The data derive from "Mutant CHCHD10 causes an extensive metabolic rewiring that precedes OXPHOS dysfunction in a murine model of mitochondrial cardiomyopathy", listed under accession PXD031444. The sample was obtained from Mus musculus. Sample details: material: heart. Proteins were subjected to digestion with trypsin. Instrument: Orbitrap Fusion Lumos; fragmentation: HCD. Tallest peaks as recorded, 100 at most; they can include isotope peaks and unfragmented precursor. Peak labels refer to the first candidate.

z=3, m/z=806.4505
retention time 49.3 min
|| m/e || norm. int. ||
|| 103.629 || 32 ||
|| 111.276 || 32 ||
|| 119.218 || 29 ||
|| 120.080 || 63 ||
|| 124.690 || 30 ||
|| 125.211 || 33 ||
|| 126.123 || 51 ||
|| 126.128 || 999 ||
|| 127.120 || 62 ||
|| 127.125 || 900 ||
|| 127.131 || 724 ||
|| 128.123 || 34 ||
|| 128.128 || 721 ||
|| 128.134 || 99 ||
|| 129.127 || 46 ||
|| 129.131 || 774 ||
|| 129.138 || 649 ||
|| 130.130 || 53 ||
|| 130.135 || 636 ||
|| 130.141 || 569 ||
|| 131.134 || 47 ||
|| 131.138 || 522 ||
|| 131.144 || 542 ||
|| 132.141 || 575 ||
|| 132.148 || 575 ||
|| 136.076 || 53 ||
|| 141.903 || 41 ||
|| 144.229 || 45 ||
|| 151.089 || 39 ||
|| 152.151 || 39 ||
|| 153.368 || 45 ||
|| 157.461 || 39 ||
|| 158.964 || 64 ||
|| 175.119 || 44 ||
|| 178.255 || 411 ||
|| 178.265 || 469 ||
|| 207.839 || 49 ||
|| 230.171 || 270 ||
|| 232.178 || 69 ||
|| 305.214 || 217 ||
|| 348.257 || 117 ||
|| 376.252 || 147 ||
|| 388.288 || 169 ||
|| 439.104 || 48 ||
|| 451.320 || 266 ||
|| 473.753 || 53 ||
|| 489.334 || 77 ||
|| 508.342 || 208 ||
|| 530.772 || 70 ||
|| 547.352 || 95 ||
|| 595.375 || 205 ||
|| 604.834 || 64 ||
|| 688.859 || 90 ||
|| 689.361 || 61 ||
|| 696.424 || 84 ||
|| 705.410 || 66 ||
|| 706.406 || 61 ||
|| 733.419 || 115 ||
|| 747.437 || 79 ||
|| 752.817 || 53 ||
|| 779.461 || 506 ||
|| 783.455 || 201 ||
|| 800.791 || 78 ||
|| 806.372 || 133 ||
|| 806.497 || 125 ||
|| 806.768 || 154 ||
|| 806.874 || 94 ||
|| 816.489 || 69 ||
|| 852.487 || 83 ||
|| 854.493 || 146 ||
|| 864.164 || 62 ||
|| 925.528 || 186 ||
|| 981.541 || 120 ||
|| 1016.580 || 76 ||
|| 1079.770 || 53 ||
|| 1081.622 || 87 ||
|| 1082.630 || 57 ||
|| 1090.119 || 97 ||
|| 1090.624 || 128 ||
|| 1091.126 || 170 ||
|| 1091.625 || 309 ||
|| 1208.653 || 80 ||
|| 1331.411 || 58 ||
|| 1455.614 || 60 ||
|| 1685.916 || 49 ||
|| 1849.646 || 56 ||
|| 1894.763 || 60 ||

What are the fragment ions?
- 120.080: imm(F)
- 126.123: reporter ion
- 126.128: reporter ion
- 127.120: reporter ion
- 127.125: reporter ion
- 127.131: reporter ion
- 128.123: reporter ion
- 128.128: reporter ion
- 128.134: reporter ion
- 129.127: reporter ion
- 129.131: reporter ion
- 129.138: reporter ion
- 130.130: reporter ion
- 130.135: reporter ion
- 130.141: reporter ion
- 131.134: reporter ion
- 131.138: reporter ion
- 131.144: reporter ion
- 132.141: reporter ion
- 132.148: reporter ion
- 305.214: cleaved tag
- 451.320: y1
- 508.342: y2
- 547.352: b2
- 595.375: y3
- 604.834: b8^2
- 688.859: b10-NH3^2
- 689.361: b10-NH3^2 isotope
- 696.424: y4
- 733.419: b4
- 783.455: y5
- 854.493: y6
- 925.528: y7
- 981.541: b6
- 1081.622: y9
- 1082.630: y9 isotope
- 1208.653: b8

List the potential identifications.
  NK(tmtpro)GEFTNLQGVAASTSGK(tmtpro) [99%]

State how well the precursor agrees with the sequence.
Theory gives m/z 806.4475; the error is then +3.7 ppm.

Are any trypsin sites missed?
1 missed, following K2.

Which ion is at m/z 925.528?
The peak at m/z 925.528 is the ion y7, which here means the last 7 residues (AASTSGK), charge 1+.